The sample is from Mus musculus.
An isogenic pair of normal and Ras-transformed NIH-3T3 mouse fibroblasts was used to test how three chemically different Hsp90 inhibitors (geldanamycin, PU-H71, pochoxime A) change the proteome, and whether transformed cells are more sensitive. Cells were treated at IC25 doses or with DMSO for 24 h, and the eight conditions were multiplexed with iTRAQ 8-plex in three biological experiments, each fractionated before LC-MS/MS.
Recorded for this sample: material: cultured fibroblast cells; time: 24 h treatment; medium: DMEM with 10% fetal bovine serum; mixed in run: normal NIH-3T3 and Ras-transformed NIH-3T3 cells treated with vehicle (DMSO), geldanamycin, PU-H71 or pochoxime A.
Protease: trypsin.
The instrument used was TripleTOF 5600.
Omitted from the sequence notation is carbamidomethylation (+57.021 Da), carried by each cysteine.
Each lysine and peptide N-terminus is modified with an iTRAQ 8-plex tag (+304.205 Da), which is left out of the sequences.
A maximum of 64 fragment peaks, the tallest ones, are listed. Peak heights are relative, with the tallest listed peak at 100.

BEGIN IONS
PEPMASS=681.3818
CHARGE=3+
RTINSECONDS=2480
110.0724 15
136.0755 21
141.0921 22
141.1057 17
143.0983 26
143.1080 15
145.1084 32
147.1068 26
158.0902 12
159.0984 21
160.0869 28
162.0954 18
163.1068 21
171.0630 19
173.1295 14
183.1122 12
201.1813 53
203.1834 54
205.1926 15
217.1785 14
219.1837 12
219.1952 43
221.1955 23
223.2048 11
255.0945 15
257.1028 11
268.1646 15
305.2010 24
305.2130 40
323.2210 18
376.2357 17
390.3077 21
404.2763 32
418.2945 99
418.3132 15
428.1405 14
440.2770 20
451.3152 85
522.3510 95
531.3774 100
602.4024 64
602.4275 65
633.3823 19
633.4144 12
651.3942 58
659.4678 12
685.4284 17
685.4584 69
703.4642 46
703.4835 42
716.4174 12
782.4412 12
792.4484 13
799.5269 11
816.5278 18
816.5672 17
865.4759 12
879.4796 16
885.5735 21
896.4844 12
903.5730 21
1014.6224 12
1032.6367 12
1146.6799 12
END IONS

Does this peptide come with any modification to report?
No, none to report.

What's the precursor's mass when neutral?
Using (m/z − 1.00728) × 3, the mass is 2041.124 Da.

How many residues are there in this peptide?
13 residues long.

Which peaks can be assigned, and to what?
451.32 = y1 +K, 522.35 = y2 +A, 651.39 = y3 +E, 782.44 = y4 +M, 896.48 = y5 +N, 418.29 = b1 +I, 531.38 = b2 +L, 602.43 = b3 +A, 703.46 = b4 +T, 903.57 = b6 +LS, 1032.64 = b7 +E, 1146.68 = b8 +N, 633.38 = y3-18, 685.46 = b4-18, 885.57 = b6-18, 1014.62 = b7-18, 390.31 = a1, 305.21 = tag ion

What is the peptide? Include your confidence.
ILATLSENNMEAK (confident)

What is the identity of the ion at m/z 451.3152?
At m/z 451.3152 the ion is y1, which denotes the last residue (K), charge 1+.

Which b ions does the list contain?
b1, b2, b3, b4, b6, b7 and b8.